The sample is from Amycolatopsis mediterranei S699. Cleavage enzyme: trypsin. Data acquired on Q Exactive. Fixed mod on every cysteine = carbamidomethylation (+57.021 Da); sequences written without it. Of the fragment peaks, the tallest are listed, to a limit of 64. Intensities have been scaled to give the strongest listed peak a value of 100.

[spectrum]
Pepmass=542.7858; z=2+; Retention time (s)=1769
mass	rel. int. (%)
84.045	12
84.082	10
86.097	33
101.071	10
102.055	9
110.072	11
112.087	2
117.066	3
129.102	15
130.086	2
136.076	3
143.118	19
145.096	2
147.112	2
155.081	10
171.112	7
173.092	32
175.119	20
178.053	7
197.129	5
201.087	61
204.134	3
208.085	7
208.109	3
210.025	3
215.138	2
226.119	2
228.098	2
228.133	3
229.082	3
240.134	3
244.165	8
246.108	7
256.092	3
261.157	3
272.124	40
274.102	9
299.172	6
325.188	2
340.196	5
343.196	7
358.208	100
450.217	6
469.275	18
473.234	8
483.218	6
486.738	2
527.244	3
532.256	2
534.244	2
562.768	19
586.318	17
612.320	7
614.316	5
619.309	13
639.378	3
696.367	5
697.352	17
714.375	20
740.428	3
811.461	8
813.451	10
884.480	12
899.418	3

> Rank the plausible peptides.
* AEAVQLDPGGK (high)

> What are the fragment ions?
358.208,y4
201.087,b2
272.124,b3
86.097,imm(L/I)
173.092,a2
714.375,y7
143.118,int AV-CO
697.352,y7-NH3
586.318,y6
129.102,y1-H2O
884.480,y9
84.045,imm(E-H2O)
155.081,int PG
813.451,y8
101.071,imm(Q)
84.082,imm(K-NH3)
102.055,imm(E)
473.234,y5
171.112,int AV
299.172,int AVQ
696.367,y7-H2O
340.196,y4-H2O
261.157,y3
228.133,int VQ
204.134,y2
147.112,y1
130.086,y1-NH3

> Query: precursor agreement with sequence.
Calculated m/z: 542.7853; error: +0.9 ppm.

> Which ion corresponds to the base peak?
m/z 358.208 is y4: the last 4 residues (PGGK), charge 1+.

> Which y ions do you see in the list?
y1, y2, y3, y4, y5, y6, y7, y8 and y9.